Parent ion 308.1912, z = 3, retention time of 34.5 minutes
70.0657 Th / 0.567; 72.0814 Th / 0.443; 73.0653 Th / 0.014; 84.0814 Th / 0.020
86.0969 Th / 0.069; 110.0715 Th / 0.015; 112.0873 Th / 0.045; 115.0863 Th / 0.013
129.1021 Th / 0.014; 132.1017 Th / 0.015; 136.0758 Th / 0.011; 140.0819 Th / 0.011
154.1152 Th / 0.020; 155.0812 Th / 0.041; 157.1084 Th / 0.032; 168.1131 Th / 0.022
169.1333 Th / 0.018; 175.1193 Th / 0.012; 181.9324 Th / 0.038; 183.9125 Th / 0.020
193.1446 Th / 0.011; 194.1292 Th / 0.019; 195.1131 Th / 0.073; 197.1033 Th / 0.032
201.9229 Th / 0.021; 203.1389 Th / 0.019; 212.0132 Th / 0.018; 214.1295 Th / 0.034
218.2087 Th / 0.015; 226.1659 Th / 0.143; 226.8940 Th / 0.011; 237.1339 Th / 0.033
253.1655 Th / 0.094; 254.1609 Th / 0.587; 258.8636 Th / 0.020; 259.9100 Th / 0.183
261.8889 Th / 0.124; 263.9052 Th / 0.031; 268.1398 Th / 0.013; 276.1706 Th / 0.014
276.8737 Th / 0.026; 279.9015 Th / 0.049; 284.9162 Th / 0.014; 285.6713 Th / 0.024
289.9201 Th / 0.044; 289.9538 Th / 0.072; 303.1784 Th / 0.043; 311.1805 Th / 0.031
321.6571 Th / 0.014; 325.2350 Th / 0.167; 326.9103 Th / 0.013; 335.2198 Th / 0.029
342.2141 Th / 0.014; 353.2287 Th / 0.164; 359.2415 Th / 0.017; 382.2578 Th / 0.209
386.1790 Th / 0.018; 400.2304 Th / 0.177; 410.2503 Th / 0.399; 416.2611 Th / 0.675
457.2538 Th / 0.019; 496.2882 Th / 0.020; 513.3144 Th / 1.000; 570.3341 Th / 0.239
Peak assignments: 70.0657 [immonium P], 72.0814 [immonium V], 86.0969 [immonium L/I], 112.0873 [immonium R-17], 132.1017 [y1], 155.0812 [int. GP], 168.1131 [b3-18(2+)], 203.1389 [y2], 214.1295 [int. GR], 226.1659 [a2], 237.1339 [b2-17], 254.1609 [b2], 285.6713 [y6(2+)], 311.1805 [int. PGR], 325.2350 [a3], 335.2198 [b3-18], 342.2141 [y3-17], 353.2287 [b3], 359.2415 [y3], 382.2578 [a4], 410.2503 [b4], 416.2611 [y4], 496.2882 [y5-17], 513.3144 [y5], 570.3341 [y6]
Rank 1: RPVGPGRAL - confident, 99%
Theoretical neutral mass: 921.5508 Da
Explained intensity: 78%
Protein: Polynucleotide 5'-hydroxyl-kinase NOL9 (NOL9, Q5SY16)
Location: 117-125
Residues whose order the peaks leave open: R1-P2

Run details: organism=Homo sapiens. Experimental condition: extract: MHC class I immunoprecipitated peptides. Protease digestion: not performed. MS/MS acquired on orbitrap.